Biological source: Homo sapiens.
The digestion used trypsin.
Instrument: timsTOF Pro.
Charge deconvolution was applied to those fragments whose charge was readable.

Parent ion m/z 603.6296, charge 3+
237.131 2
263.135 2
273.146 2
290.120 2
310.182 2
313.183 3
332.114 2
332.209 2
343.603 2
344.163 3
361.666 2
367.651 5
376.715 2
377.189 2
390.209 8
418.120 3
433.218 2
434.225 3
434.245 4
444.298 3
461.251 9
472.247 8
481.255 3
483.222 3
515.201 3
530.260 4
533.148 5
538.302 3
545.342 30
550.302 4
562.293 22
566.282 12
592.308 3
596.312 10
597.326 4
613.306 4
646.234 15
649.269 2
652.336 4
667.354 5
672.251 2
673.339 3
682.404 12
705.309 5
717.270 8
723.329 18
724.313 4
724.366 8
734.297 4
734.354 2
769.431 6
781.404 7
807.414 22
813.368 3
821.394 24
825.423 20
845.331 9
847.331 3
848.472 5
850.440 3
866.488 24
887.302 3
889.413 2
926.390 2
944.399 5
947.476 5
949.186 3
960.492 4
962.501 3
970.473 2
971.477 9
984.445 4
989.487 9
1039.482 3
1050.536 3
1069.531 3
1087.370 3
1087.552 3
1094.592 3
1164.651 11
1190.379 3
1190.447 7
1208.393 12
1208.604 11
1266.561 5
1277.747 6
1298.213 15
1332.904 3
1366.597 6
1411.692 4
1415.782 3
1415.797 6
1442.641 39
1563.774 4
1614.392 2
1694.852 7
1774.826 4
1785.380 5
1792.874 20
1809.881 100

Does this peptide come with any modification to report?
Yes. To report: carbamidomethylation on C11.

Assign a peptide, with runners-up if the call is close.
VRPQDAGTYVC(cam)TATNR
Probability: 0.99

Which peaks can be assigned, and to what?
- y_6++, 361.666
- y_3+, 390.209
- y_4+, 461.251
- y_5+, 562.293
- b_5+, 596.312
- b_6+, 667.354
- y_6-NH3+, 705.309
- b_7+, 724.366
- b_8-H2O+, 807.414
- y_7+, 821.394
- b_8+, 825.423
- b_9-H2O+, 970.473
- y_8+, 984.445
- b_10-H2O+, 1069.531
- b_10+, 1087.552